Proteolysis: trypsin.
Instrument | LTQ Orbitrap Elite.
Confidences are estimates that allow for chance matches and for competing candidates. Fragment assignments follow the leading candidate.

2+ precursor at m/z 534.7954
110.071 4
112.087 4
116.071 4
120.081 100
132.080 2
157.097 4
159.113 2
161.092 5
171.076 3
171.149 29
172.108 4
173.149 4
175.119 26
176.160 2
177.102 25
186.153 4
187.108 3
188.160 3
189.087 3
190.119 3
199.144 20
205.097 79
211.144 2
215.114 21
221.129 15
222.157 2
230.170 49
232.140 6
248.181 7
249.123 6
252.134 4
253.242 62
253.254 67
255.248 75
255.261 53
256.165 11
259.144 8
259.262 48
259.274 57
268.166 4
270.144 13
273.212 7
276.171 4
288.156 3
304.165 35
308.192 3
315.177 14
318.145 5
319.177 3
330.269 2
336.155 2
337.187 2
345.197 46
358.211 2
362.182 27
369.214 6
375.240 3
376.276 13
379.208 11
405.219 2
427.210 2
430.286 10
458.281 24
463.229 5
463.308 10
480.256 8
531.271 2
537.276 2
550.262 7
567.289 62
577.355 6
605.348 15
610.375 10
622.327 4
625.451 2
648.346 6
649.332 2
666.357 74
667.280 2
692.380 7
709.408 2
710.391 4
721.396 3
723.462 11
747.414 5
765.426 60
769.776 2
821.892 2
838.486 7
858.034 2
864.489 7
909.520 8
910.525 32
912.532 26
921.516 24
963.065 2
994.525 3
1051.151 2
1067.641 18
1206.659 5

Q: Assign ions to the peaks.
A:
ion	m/z
y1	175.119
y2	232.140
y3	379.208
y4	480.256
y5	567.289
y6	666.357
y7	765.426
y8	864.489
y9	921.516
b2	205.097
b3	304.165
y2-NH3	215.114
y3-NH3	362.182
y4-NH3	463.229
y5-NH3	550.262
y6-H2O	648.346
y6-NH3	649.332
y7-H2O	747.414
a2	177.102
a3	276.171
int. GVV	256.165
int. VST-H2O	270.144
int. VST	288.156
int. STF-H2O	318.145
int. STF	336.155
Imm-R-NH3	112.087
Imm-F	120.081

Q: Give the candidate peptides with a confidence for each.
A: FGVVVSTFGR - 0.99

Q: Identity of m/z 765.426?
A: m/z 765.426 is due to y7, that is, the last 7 residues (VVSTFGR), charge 1+.

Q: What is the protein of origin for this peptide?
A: Small subunit ribosomal protein S30e (MGAL_10B085061, A0A8B6DMY7), residues 134 to 143 (shared; other genes: 1).

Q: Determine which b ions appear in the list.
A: b2 and b3.